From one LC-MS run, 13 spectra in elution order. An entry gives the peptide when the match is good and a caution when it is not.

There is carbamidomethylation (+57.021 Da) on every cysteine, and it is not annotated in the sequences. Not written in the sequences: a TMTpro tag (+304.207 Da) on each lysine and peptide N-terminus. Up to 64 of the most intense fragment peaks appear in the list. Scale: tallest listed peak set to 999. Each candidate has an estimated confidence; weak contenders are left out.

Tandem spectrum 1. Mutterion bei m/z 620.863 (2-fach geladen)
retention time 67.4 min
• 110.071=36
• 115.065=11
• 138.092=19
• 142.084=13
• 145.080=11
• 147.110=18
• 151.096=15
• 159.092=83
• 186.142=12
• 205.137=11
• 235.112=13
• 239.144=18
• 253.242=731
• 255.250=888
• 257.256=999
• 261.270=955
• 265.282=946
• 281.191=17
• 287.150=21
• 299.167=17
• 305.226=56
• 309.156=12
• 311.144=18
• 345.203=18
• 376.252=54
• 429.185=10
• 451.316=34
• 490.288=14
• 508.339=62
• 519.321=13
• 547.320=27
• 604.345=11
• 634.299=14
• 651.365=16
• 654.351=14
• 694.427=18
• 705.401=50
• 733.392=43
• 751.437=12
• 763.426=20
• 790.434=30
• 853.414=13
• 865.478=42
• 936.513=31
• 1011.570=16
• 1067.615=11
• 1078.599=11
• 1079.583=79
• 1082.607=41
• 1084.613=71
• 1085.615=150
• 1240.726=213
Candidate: AGGGWGK
Chance of being right: 90%
Molecular formula: C44[13C]14H91N11[15N]4O14; Theoretical neutral mass: 1239.7221 Da; Bond coverage: 5 of 6; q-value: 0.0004; Neutral mass: 1239.711 Da
Peak annotations:
- immonium W, 159.092
- b1+, 376.252
- y1+, 451.316
- b3+, 490.288
- y2+, 508.339
- a4+, 519.321
- b4+, 547.320
- y3+, 694.427
- a5+, 705.401
- b5+, 733.392
- y4+, 751.437
- y6+, 865.478
- precursor+, 1240.726

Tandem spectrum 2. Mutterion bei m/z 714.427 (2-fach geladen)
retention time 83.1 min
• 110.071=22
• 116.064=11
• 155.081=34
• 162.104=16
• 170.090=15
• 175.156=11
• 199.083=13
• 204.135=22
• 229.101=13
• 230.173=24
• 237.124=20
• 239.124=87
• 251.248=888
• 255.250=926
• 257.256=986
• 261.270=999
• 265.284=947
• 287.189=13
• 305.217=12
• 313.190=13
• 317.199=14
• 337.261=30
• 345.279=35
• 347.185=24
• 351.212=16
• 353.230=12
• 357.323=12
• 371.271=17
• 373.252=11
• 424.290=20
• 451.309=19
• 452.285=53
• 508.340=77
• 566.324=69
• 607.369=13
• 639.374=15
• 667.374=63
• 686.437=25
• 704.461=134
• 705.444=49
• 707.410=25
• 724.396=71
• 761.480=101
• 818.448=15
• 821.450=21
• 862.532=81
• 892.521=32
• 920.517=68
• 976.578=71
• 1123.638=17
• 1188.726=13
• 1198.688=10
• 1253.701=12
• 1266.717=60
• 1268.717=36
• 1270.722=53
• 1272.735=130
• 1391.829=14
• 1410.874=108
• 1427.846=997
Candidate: FNTGPVGK
Chance of being right: 90%
Molecular formula: C53[13C]14H108N12[15N]4O17; Theoretical neutral mass: 1426.8429 Da; Bond coverage: 6 of 7; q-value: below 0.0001; Neutral mass: 1426.839 Da
Peak annotations:
- tag ion, 305.217
- a1+, 424.290
- b1+, 452.285
- y2+, 508.340
- b2+, 566.324
- a3+, 639.374
- b3+, 667.374
- y4+, 704.461
- b4+, 724.396
- y5+, 761.480
- b5+, 821.450
- y6+, 862.532
- a6+, 892.521
- b6+, 920.517
- y7+, 976.578
- precursor+, 1427.846

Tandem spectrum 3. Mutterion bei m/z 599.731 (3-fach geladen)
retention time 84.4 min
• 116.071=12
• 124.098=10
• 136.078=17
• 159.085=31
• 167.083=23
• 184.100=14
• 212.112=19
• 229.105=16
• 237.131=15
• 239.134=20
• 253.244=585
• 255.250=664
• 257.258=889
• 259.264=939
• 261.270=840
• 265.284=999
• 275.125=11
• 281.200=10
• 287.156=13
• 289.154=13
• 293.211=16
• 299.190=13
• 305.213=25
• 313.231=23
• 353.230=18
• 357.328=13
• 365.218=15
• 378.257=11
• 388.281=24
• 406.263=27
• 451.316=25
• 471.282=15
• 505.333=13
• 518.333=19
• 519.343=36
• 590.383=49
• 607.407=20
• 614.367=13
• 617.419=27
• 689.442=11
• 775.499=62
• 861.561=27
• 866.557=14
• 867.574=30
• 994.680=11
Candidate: TLAKPNIK
Chance of being right: 90%
Molecular formula: C64[13C]21H148N14[15N]6O20; Theoretical neutral mass: 1796.1705 Da; Bond coverage: 5 of 7; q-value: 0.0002; Species: Cricetulus griseus; Neutral mass: 1796.171 Da
Peak annotations:
- tag ion, 305.213
- b1+, 406.263
- y1+, 451.316
- b2+, 519.343
- b3+, 590.383
- y4+, 775.499

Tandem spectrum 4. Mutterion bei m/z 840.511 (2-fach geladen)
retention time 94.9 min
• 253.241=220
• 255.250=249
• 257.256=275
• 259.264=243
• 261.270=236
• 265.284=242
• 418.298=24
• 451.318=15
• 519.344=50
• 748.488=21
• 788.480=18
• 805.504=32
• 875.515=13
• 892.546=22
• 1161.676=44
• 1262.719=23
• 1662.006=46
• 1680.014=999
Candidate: LTPTASGPSLK
Chance of being right: 90%
Molecular formula: C63[13C]14H132N14[15N]4O22; Theoretical neutral mass: 1679.0115 Da; Bond coverage: 6 of 10; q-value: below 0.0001; Neutral mass: 1679.007 Da
Peak annotations:
- b1+, 418.298
- y1+, 451.318
- b2+, 519.344
- y4+, 748.488
- b5+, 788.480
- y5+, 805.504
- b6+, 875.515
- y6+, 892.546
- y9+, 1161.676
- y10+, 1262.719
- precursor+, 1680.014

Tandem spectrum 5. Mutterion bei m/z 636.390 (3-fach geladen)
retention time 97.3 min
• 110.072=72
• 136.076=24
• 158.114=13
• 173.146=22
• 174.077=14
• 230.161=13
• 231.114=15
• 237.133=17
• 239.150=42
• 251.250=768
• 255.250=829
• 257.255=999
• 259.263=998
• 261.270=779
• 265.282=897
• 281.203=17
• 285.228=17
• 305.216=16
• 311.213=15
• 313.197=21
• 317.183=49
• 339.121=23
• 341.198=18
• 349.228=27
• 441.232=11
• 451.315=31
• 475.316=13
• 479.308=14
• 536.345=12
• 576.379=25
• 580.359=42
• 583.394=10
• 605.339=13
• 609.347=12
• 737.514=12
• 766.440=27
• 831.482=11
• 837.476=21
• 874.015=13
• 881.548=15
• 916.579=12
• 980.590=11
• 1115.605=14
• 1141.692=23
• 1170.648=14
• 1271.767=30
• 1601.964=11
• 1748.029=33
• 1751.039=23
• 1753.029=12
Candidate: KYGLAWEK
Chance of being right: 90%
Molecular formula: C72[13C]21H146N14[15N]6O21; Theoretical neutral mass: 1906.1498 Da; Bond coverage: 6 of 7; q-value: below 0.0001; Species: Cricetulus griseus; Neutral mass: 1906.148 Da
Peak annotations:
- immonium Y, 136.076
- tag ion, 305.216
- y1+, 451.315
- b3++, 479.308
- y2+, 580.359
- b1+, 737.514
- y3+, 766.440
- y4+, 837.476
- y7+, 1170.648

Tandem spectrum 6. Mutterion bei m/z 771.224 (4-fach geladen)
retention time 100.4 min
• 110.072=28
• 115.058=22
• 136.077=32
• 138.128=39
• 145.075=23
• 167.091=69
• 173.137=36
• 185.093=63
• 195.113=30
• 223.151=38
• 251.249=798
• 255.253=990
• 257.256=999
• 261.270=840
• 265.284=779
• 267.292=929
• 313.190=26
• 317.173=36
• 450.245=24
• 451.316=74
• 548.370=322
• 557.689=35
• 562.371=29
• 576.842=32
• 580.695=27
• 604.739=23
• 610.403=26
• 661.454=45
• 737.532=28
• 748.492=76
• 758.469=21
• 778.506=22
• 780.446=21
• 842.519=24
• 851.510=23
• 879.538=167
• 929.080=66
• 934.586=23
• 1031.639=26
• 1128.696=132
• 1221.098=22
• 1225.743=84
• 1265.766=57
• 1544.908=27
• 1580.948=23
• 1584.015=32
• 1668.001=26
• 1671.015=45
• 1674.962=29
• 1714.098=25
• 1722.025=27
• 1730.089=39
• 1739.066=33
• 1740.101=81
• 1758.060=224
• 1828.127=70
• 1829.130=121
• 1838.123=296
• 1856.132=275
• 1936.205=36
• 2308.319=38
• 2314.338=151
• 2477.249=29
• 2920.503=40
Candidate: KKPGPYSSVPPPSVSLPK
Chance of being right: 99%
Molecular formula: C119[13C]28H241N25[15N]8O36; Theoretical neutral mass: 3080.8744 Da; Bond coverage: 11 of 17; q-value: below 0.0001; Neutral mass: 3080.867 Da
Peak annotations:
- immonium Y, 136.077
- y1+, 451.316
- y2+, 548.370
- b7+++, 557.689
- y3+, 661.454
- y4+, 748.492
- b8++, 879.538
- b9++, 929.080
- y6+, 934.586
- y7+, 1031.639
- y8+, 1128.696
- y9+, 1225.743
- b6+, 1584.015
- b7+, 1671.015
- b8+, 1758.060
- b10-H2O+, 1936.205

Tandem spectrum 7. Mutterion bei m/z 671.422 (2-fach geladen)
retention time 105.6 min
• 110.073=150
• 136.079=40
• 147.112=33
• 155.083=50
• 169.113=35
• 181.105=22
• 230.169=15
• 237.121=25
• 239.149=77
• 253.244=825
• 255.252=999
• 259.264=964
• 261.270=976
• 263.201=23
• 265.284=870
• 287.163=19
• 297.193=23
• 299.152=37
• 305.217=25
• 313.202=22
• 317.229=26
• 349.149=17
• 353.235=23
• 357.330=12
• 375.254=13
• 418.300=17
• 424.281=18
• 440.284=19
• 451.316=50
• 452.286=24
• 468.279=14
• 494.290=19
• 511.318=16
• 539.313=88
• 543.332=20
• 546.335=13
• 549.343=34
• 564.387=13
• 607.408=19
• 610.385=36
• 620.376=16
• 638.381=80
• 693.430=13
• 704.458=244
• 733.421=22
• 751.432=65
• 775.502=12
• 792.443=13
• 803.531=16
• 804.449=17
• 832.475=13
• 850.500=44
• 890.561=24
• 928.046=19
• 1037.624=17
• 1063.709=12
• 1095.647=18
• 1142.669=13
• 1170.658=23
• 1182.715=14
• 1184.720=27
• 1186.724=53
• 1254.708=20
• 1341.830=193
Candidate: FSVPGVK
Chance of being right: 90%
Molecular formula: C51[13C]14H106N10[15N]4O15; Theoretical neutral mass: 1340.8313 Da; Bond coverage: 6 of 6; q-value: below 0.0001; Neutral mass: 1340.829 Da
Peak annotations:
- a1+, 424.281
- y1+, 451.316
- b1+, 452.286
- a2+, 511.318
- b2+, 539.313
- y3+, 607.408
- a3+, 610.385
- b3-H2O+, 620.376
- b3+, 638.381
- y4+, 704.458
- b5+, 792.443
- y5+, 803.531
- y6+, 890.561
- precursor+, 1341.830

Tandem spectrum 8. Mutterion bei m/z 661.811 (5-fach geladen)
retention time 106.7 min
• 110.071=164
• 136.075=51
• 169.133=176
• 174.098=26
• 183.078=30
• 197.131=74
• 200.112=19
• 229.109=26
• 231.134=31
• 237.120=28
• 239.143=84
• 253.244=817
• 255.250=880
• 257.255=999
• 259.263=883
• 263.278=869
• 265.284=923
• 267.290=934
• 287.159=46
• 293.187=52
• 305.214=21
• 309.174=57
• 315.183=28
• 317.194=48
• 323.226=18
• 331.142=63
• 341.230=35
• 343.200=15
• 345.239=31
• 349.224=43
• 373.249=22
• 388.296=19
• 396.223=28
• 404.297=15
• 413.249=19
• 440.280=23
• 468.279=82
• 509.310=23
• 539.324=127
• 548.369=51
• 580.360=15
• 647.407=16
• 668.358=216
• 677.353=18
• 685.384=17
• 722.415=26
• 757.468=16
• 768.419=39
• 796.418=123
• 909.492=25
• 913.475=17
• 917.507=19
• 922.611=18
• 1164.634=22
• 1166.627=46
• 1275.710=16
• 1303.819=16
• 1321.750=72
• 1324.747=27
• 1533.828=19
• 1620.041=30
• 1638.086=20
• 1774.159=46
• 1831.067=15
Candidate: YAEQLPVAQIIHQKPKPK
Chance of being right: 90%
Molecular formula: C129[13C]28H258N30[15N]8O37; Theoretical neutral mass: 3304.0177 Da; Bond coverage: 6 of 17; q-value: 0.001; Neutral mass: 3304.019 Da
Peak annotations:
- immonium H, 110.071
- immonium Y, 136.075
- tag ion, 305.214
- a1+, 440.280
- b1+, 468.279
- y2+, 548.369
- b3+, 668.358
- a4+, 768.419
- b4+, 796.418
- b5+, 909.492
- y6+, 1638.086

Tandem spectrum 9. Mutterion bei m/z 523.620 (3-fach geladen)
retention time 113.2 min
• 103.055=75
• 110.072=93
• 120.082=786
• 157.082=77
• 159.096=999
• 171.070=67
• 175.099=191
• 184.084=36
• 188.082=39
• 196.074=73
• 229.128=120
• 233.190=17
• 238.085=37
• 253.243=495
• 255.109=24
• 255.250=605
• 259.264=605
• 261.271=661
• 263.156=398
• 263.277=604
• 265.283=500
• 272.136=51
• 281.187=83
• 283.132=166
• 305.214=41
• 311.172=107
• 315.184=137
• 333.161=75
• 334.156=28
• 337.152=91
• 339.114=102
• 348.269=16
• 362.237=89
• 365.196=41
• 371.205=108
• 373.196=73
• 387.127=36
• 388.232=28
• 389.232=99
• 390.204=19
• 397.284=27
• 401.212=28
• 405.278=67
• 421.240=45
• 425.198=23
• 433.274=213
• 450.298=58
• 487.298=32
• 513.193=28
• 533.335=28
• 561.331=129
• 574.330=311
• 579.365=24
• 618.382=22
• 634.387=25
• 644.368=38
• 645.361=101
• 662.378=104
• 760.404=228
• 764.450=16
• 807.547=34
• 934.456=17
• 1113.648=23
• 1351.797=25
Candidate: GAQTFWSVVNR
Chance of being right: 99%
Molecular formula: C65[13C]7H110N18[15N]2O19; Theoretical neutral mass: 1567.8432 Da; Bond coverage: 8 of 10; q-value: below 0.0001; Neutral mass: 1567.838 Da
Peak annotations:
- immonium F, 120.082
- y2-NH3+, 272.136
- tag ion, 305.214
- b1+, 362.237
- y3-NH3+, 371.205
- y3+, 388.232
- a2+, 405.278
- b2+, 433.274
- y4+, 487.298
- a3+, 533.335
- b3+, 561.331
- y5+, 574.330
- a4+, 634.387
- b4-H2O+, 644.368
- b4-NH3+, 645.361
- b4+, 662.378
- y6+, 760.404

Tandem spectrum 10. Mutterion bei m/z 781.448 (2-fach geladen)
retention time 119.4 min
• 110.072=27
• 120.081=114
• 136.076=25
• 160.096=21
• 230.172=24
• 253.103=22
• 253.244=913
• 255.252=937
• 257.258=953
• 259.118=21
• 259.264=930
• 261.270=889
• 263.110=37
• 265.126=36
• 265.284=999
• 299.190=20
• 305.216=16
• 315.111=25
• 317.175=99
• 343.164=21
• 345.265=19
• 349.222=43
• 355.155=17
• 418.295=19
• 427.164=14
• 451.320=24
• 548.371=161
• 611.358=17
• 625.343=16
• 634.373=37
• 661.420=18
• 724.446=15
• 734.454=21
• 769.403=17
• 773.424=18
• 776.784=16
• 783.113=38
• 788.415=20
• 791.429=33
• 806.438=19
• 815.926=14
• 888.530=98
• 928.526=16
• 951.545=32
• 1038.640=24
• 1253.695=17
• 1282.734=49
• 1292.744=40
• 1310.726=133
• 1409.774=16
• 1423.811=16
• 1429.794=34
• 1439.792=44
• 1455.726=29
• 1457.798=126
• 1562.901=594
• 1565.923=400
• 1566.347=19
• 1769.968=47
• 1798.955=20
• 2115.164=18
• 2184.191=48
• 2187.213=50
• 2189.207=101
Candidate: LTDFGLCK
Chance of being right: 45%
Other candidates: ITDFGLCK (prob. 45%)
These differ only by I and L, which have the same mass.
Neutral mass: 1560.881 Da
Peak annotations (top candidate):
- immonium F, 120.081
- tag ion, 305.216
- b1+, 418.295
- y1+, 451.320
- y2+, 611.358
- b3+, 634.373
- y3+, 724.446
- y5+, 928.526
- b6+, 951.545

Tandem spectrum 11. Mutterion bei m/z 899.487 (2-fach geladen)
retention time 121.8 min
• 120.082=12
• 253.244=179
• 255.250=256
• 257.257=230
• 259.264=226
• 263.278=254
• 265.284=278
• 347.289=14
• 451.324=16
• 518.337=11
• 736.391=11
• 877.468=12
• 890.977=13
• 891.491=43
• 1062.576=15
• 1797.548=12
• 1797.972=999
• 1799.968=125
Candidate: VNSMTFTFDK
Chance of being right: 60%
Neutral mass: 1796.959 Da
Peak annotations:
- immonium F, 120.082
- y1+, 451.324
- b4+, 736.391
- precursor-NH3++, 890.977
- y6+, 1062.576
- precursor+, 1797.972

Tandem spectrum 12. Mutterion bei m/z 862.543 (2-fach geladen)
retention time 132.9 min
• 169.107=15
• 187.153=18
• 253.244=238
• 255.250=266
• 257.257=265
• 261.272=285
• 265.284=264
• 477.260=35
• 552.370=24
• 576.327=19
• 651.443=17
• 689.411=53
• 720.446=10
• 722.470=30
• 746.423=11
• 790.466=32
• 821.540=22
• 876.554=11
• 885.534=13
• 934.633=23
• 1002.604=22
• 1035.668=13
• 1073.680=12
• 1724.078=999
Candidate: GDVLTIVAVTK
Chance of being right: 90%
Molecular formula: C66[13C]14H140N14[15N]4O22; Theoretical neutral mass: 1723.0741 Da; Bond coverage: 8 of 10; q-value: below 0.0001; Neutral mass: 1723.071 Da
Peak annotations:
- b2+, 477.260
- y2+, 552.370
- b3+, 576.327
- y3+, 651.443
- b4+, 689.411
- y4+, 722.470
- b5+, 790.466
- y5+, 821.540
- b6-H2O+, 885.534
- y6+, 934.633
- b7+, 1002.604
- y7+, 1035.668
- precursor+, 1724.078

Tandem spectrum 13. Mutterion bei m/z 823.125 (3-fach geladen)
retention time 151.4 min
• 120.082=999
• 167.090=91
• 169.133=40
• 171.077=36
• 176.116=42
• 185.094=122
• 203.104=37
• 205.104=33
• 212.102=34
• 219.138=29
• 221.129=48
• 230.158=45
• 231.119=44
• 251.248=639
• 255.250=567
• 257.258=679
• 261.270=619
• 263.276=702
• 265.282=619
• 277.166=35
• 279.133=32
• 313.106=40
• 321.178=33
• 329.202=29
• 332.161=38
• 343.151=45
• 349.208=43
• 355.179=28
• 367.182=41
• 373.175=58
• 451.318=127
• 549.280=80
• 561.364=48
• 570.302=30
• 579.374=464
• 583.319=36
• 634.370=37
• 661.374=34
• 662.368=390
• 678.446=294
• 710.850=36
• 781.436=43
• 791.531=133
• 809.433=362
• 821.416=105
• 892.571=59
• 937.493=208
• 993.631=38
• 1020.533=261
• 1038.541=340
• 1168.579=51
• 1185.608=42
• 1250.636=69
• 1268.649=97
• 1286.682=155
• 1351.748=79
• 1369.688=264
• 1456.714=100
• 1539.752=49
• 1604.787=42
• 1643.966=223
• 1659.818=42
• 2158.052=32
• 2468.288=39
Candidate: EDLFQTFTTSTTLVQK
Chance of being right: 99%
Molecular formula: C99[13C]14H181N21[15N]4O35; Theoretical neutral mass: 2466.3503 Da; Bond coverage: 12 of 15; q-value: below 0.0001; Neutral mass: 2466.353 Da
Peak annotations:
- immonium F, 120.082
- int(TT), 203.104
- y1+, 451.318
- b2+, 549.280
- y2-H2O+, 561.364
- y2+, 579.374
- a3+, 634.370
- b3+, 662.368
- y3+, 678.446
- a4+, 781.436
- y4+, 791.531
- b4+, 809.433
- y5+, 892.571
- b5+, 937.493
- y6+, 993.631
- b6-H2O+, 1020.533
- b6+, 1038.541
- b7-NH3+, 1168.579
- b7+, 1185.608
- b8-H2O+, 1268.649
- b9-H2O+, 1369.688
- b10-H2O+, 1456.714
- b12-NH3+, 1659.818

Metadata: In terms of species, the sample is from Cricetulus griseus. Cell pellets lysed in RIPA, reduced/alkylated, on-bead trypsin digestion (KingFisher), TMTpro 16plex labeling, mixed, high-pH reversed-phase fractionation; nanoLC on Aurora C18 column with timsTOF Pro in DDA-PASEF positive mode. Sample conditions: run type: fraction series; strain: CHO-K1 GS; material: cells; extract: tryptic peptides, high pH reversed-phase fraction; fraction: fraction 4. For digestion, trypsin was used. Mass spectrometer used: timsTOF Pro.